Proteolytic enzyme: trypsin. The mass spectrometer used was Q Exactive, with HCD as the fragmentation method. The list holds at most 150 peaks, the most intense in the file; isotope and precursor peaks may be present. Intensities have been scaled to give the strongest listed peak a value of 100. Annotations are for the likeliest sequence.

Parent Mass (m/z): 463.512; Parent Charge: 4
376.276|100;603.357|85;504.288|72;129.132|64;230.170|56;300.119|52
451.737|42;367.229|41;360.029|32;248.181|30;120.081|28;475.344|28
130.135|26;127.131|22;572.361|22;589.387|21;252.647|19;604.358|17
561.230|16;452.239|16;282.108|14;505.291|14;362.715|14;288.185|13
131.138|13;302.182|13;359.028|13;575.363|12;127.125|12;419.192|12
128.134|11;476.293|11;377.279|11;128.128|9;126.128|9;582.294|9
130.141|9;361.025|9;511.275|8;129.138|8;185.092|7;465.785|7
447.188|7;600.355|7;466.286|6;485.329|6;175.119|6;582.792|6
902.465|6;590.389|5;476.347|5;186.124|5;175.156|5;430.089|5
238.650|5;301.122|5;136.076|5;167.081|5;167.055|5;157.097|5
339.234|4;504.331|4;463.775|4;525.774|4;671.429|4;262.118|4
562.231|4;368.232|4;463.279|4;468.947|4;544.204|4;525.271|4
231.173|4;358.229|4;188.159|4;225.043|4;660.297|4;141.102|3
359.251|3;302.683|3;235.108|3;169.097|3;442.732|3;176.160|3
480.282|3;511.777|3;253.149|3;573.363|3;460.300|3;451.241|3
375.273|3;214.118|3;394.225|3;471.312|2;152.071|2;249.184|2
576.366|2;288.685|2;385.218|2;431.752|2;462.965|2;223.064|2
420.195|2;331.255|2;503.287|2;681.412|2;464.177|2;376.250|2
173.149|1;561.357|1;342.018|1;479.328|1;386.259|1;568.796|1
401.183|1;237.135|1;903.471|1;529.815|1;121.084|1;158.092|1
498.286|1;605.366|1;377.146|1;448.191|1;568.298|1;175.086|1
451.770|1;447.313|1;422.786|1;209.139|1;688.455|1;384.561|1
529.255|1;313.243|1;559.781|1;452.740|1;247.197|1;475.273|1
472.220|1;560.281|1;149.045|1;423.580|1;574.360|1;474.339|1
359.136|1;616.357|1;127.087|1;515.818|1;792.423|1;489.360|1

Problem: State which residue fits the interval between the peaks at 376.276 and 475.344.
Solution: It works out to 99.068, which fits valine (V) (residue mass 99.068).

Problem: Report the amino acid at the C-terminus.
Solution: It is lysine (K).

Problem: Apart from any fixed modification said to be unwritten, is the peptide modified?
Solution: Yes. To report: a TMT 6/10/11-plex tag on the N-terminus and a TMT 6/10/11-plex tag on K12.

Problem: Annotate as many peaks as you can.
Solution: 376.276 is y(1) +K[TMT6plex], 475.344 is y(2) +V, 589.387 is y(3) +N, 688.455 is y(4) +V, 367.229 is b(1) +[TMT6plex]-H, 504.288 is b(2) +H, 252.647 is b(2)++, 603.357 is b(3) +V, 302.182 is b(3)++, 394.225 is b(5)++ +PS, 902.465 is b(6) +D, 451.737 is b(6)++, 525.271 is b(7)++ +F, 582.294 is b(8)++ +N, 359.251 is y(1)-NH3, 572.361 is y(3)-NH3, 671.429 is y(4)-NH3, 385.218 is b(5)-H2O++, 442.732 is b(6)-H2O++, 339.234 is a(1), 476.293 is a(2), 575.363 is a(3), 157.097 is PS-CO internal, 167.081 is PS-H2O internal, 185.092 is PS internal, 186.124 is NV-CO internal, 209.139 is HV-CO internal, 214.118 is NV internal, 237.135 is HV internal, 262.118 is FN internal, 282.108 is PSD-H2O internal, 300.119 is PSD internal, 377.146 is DFN internal, 447.188 is PSDF internal, 464.177 is SDFN internal, 561.230 is PSDFN internal, 660.297 is PSDFNV internal, 120.081 is F immonium, 230.170 is whole tag, 126.128 is reporter, 127.125 is reporter, 127.131 is reporter, 128.128 is reporter, 128.134 is reporter, 129.132 is reporter, 129.138 is reporter, 130.135 is reporter, 130.141 is reporter, 131.138 is reporter, 121.084 is F immonium isotope, 231.173 is whole tag isotope, 253.149 is b(2)++ isotope, 301.122 is PSD internal isotope, 302.683 is b(3)++ isotope, 368.232 is b(1) isotope, 377.279 is y(1) isotope, 448.191 is PSDF internal isotope, 452.239 is b(6)++ isotope, 452.740 is b(6)++ 2nd isotope, 476.347 is y(2) isotope, 505.291 is b(2) isotope, 525.774 is b(7)++ isotope, 562.231 is PSDFN internal isotope, 573.363 is y(3)-NH3 isotope, 574.360 is y(3)-NH3 2nd isotope, 576.366 is a(3) isotope, 582.792 is b(8)++ isotope, 590.389 is y(3) isotope, 604.358 is b(3) isotope, 605.366 is b(3) 2nd isotope, 903.471 is b(6) isotope

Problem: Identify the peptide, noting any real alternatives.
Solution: [TMT6plex]-HHVPSDFNVNVK[TMT6plex]
Confidence in the match: 0.99

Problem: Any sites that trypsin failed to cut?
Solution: No missed sites.